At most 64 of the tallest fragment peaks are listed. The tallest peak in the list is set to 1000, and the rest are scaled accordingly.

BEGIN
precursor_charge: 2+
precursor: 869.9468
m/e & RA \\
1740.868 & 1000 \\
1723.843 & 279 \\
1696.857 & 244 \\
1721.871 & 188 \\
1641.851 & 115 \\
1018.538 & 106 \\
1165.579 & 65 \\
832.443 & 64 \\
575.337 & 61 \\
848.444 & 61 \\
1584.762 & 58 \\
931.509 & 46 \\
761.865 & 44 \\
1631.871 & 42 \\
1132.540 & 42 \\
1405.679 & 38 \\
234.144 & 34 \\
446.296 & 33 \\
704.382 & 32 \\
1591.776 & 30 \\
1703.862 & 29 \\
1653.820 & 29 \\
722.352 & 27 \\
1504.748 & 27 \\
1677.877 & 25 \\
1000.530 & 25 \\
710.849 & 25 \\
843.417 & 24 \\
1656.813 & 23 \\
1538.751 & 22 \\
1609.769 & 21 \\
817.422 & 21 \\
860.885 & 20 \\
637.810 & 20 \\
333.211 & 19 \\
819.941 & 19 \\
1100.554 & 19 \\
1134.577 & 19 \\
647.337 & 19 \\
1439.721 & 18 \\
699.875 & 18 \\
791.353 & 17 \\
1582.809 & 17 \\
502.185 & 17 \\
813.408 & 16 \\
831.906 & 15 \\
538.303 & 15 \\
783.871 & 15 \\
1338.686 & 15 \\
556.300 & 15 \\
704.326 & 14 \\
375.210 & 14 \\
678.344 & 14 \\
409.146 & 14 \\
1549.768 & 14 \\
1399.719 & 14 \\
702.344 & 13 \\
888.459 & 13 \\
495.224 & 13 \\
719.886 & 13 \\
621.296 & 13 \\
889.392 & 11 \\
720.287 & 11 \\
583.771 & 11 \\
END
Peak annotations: y2 +SK 234.144, y3 +V 333.211, y4 +I 446.296, y5 +E 575.337, y6 +E 704.382, y7 +Q 832.443, y8 +V 931.509, y9 +S 1018.538, y10 +M[+15.9949] 1165.579, y13 +TTK[+43.0058] 1538.751, y14^2+ +S 813.408, y9-H2O 1000.530, y12-NH3^2+ 710.849, b5-H2O 556.300, b6-NH3 704.326, b7-NH3 791.353, b10-CH4SO 1100.554
Proposed peptide: LSTTK[+43.0058]M[+15.9949]SVQEEIVSK
Match confidence: 85%
PTMs: carbamylation on K5 and oxidation on M6; Theoretical neutral mass: 1737.8819 Da; Error: -1.6 ppm; Bond coverage: 11 of 14; Protein: Cysteine-rich secretory protein 1 (Crisp1, Q03401); Species: Mus musculus; Order not shown by the fragments: T3-K5, S14-K15

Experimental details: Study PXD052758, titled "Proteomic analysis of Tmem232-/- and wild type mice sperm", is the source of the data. The specimen is from Mus musculus. Recorded for this sample: material: sperm from caudal epididymis; time: 8 weeks old; multiplexed genotypes: Tmem232 knockout and wild type. Digestion protease: trypsin. The instrument used was timsTOF Pro. The peak lists were processed by MaxQuant, which moves fragments of known charge to their 1+ m/z.